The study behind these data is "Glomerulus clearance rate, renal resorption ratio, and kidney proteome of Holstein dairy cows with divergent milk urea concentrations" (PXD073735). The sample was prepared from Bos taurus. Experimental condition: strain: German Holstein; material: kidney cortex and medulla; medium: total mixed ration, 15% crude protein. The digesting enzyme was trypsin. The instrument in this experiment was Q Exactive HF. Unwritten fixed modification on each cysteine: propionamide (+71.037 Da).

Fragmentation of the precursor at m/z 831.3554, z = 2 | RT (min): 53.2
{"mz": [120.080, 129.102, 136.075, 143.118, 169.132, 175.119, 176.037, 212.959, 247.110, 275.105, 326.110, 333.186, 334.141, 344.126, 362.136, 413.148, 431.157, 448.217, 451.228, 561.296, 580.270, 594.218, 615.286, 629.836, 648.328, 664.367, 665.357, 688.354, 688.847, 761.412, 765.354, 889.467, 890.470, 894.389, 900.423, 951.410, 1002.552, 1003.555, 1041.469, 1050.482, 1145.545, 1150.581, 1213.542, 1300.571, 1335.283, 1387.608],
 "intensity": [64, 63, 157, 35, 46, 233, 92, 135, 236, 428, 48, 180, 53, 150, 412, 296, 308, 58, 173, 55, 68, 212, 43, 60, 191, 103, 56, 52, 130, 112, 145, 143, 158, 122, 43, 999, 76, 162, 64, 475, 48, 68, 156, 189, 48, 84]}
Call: [+27.9949]-M[+15.9949]VSSYVGENAEFER (90%)
Explained intensity: 66% | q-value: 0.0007 | Precursor neutral mass: 1660.696 Da | Order not shown by the fragments: N9-A10, F12-E13
Annotation: 175.119 -> y1, 451.228 -> y3, 580.270 -> y4, 765.354 -> y6, 894.389 -> y7, 951.410 -> y8, 1050.482 -> y9, 1213.542 -> y10, 1300.571 -> y11, 1387.608 -> y12, 176.037 -> b1, 275.105 -> b2, 362.136 -> b3, 344.126 -> b3-H2O, 431.157 -> b4-H2O, 594.218 -> b5-H2O, 247.110 -> a2, 334.141 -> a3, 120.080 -> imm. F, 136.075 -> imm. Y